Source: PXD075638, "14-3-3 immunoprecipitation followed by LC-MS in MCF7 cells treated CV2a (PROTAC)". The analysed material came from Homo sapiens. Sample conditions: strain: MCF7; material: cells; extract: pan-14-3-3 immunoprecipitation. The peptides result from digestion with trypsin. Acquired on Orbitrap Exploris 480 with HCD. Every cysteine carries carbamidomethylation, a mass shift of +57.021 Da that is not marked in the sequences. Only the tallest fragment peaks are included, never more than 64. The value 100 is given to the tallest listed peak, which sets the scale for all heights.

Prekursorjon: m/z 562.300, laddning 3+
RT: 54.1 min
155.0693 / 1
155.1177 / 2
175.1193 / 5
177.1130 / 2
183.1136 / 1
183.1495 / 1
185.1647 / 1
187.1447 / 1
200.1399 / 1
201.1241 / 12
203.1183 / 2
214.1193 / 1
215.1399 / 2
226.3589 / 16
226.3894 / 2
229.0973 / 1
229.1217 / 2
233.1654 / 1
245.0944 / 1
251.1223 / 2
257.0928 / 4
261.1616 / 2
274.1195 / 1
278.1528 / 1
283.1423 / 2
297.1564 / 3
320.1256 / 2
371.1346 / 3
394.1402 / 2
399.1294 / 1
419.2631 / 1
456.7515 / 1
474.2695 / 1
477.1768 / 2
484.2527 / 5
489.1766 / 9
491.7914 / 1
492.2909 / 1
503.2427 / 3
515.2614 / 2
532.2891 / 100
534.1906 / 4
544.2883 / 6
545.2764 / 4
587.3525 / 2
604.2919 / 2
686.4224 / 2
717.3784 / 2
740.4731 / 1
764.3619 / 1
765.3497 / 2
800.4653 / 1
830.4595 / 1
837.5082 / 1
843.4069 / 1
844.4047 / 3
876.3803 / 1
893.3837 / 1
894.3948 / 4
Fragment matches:
y(5) 503.2427
y(6) +T 604.2919
y(7) +I 717.3784
y(8) +L 830.4595
y(10) 2+ +CV 545.2764
b(2) +LT 215.1399
y(9)-NH3 2+ 456.7515
a(2) 187.1447
First choice: LTNVPACVLITPGDSK
Assignment confidence: strong
Mods: only the fixed ones; Chemical formula: C73H125N19O24S; Calculated mass: 1683.8866 Da; Explained intensity: 6%; Taxon: Homo sapiens; Observed mass: 1683.878 Da; Residues the ladder does not order: L1-T2, N3-A6, C7-V8, P12-K16